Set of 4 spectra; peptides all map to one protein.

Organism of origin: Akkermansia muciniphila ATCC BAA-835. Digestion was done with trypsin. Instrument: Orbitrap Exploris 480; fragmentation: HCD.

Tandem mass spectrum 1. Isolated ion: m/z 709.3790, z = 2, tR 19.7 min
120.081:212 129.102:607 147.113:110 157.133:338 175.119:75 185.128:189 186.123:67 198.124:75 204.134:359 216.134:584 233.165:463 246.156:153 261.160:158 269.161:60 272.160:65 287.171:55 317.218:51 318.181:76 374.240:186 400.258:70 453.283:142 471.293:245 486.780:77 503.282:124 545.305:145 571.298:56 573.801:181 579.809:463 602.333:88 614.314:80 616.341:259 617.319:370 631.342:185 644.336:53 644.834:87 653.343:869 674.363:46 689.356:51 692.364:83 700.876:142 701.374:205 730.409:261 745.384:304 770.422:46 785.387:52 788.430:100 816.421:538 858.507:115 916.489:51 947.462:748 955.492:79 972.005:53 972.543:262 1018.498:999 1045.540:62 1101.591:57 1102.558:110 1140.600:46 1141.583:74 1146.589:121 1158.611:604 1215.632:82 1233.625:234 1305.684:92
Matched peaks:
m/z 175.12: y1
m/z 246.16: y2
m/z 545.31: y5
m/z 616.34: y6
m/z 745.38: y7
m/z 816.42: y8
m/z 947.46: y9
m/z 1018.50: y10
m/z 1146.59: y11
m/z 573.80: y11²⁺
m/z 1233.63: y12
m/z 617.32: y12²⁺
m/z 185.13: b2
m/z 272.16: b3
m/z 400.26: b4
m/z 471.29: b5
m/z 602.33: b6
m/z 453.28: b5-H2O
m/z 785.39: b8-NH3
m/z 157.13: a2
m/z 198.12: internal-SK-H2O
m/z 216.13: internal-SK
m/z 269.16: internal-SKA-H2O
m/z 287.17: internal-SKA
Proposed sequence: AISKAMAEAGLEAR
How sure: 99%
Next best: none

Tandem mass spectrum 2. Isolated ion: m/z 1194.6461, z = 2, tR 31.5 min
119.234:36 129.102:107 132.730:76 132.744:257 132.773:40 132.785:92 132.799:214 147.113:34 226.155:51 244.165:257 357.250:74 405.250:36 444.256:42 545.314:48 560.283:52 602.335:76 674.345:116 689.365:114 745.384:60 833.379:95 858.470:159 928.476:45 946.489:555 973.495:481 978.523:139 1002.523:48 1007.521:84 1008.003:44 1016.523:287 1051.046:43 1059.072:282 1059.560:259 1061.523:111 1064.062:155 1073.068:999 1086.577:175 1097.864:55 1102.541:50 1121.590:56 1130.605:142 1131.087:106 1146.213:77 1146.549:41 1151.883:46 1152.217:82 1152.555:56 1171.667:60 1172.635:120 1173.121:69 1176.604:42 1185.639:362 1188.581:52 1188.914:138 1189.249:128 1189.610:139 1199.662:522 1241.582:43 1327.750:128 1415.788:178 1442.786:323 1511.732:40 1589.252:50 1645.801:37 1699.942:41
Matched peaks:
m/z 147.11: y1
m/z 244.17: y2
m/z 357.25: y3
m/z 602.34: y6
m/z 689.37: y7
m/z 946.49: y10
m/z 1061.52: y11
m/z 1189.61: y12
m/z 1415.79: y14
m/z 444.26: b4
m/z 674.35: b6
m/z 745.38: b7
m/z 858.47: b8
m/z 973.50: b9
m/z 1086.58: b10
m/z 1199.66: b11
m/z 1327.75: b12
m/z 1442.79: b13
m/z 1699.94: b16
m/z 1016.52: b20²⁺
m/z 1073.07: b21²⁺
m/z 1121.59: b22²⁺
m/z 129.10: y1-H2O
m/z 226.16: y2-H2O
m/z 1007.52: b20-H2O²⁺
m/z 1008.00: b20-NH3²⁺
m/z 1064.06: b21-H2O²⁺
m/z 1171.67: a11
m/z 1185.64: precursor-H2O²⁺
Proposed sequence: SVTRTEALDLIKDGTVSGGMIPK
How sure: 99%
Next best: none

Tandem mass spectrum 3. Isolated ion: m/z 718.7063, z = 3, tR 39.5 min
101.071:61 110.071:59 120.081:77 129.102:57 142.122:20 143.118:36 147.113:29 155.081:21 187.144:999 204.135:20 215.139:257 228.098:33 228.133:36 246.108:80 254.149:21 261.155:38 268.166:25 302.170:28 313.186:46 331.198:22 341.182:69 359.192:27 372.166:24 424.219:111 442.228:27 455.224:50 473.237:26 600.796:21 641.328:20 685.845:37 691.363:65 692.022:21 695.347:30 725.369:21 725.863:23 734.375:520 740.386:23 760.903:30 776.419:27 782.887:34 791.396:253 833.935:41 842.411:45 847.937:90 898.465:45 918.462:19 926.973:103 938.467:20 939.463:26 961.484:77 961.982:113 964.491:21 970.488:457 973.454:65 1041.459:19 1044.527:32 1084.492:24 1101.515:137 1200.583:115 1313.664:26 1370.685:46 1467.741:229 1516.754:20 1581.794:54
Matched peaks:
m/z 147.11: y1
m/z 204.14: y2
m/z 261.16: y3
m/z 424.22: y4
m/z 695.35: y6
m/z 842.41: y7
m/z 973.45: y8
m/z 1101.52: y9
m/z 1200.58: y10
m/z 600.80: y10²⁺
m/z 1313.66: y11
m/z 1370.69: y12
m/z 685.85: y12²⁺
m/z 1467.74: y13
m/z 734.38: y13²⁺
m/z 1581.79: y14
m/z 791.40: y14²⁺
m/z 847.94: y15²⁺
m/z 898.47: y16²⁺
m/z 926.97: y17²⁺
m/z 970.49: y18²⁺
m/z 215.14: b2
m/z 302.17: b3
m/z 359.19: b4
m/z 129.10: y1-H2O
m/z 1084.49: y9-NH3
m/z 725.37: y13-H2O²⁺
m/z 725.86: y13-NH3²⁺
m/z 782.89: y14-NH3²⁺
m/z 918.46: y17-NH3²⁺
m/z 961.48: y18-H2O²⁺
m/z 961.98: y18-NH3²⁺
m/z 341.18: b4-H2O
m/z 442.23: b5-H2O
m/z 938.47: b17-H2O²⁺
m/z 187.14: a2
m/z 331.20: a4
m/z 155.08: internal-PG
m/z 228.10: internal-SGT-H2O
m/z 228.13: internal-IN
m/z 246.11: internal-SGT
m/z 268.17: internal-PGL
m/z 101.07: immonium Q
m/z 120.08: immonium F
Proposed sequence: TLSGTINPGLVQMFRDYGGK
How sure: 99%
Next best: none

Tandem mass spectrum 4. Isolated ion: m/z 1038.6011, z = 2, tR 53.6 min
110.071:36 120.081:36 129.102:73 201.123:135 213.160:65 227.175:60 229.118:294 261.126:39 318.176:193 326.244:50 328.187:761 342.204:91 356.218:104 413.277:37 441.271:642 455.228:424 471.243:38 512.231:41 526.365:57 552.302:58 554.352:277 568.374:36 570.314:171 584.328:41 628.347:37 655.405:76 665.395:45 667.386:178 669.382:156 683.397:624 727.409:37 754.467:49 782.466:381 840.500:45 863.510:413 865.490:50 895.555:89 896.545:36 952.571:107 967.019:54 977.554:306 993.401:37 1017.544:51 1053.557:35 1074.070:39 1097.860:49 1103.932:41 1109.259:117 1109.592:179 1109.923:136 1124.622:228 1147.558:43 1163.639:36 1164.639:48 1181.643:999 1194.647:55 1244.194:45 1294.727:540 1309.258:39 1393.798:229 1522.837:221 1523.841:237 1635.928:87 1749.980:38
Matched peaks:
m/z 318.18: y4
m/z 667.39: y7
m/z 863.51: y9
m/z 977.55: y10
m/z 1124.62: y11
m/z 1181.64: y12
m/z 1294.73: y13
m/z 1393.80: y14
m/z 1522.84: y15
m/z 1635.93: y16
m/z 229.12: b2
m/z 328.19: b3
m/z 441.27: b4
m/z 554.35: b5
m/z 683.40: b6
m/z 782.47: b7
m/z 895.56: b8
m/z 952.57: b9
m/z 129.10: y1-H2O
m/z 201.12: a2
m/z 413.28: a4
m/z 655.41: a6
m/z 754.47: a7
m/z 213.16: internal-IV
m/z 227.18: internal-LL
m/z 326.24: internal-IVL
m/z 342.20: internal-LEV
m/z 356.22: internal-LLE
m/z 110.07: immonium H
m/z 120.08: immonium F
m/z 1523.84: y15 13C
Proposed sequence: DIVLLEVLGFNPVIVHGGGK
How sure: 99%
Next best: none

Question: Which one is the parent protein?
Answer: Acetylglutamate kinase (argB, B2URE3).

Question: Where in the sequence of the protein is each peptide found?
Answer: DIVLLEVLGFNPVIVHGGGK (51-70), AISKAMAEAGLEAR (71-84), TLSGTINPGLVQMFRDYGGK (103-122), SVTRTEALDLIKDGTVSGGMIPK (230-252).

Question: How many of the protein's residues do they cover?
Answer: covered=77; length=297 residues; coverage=26%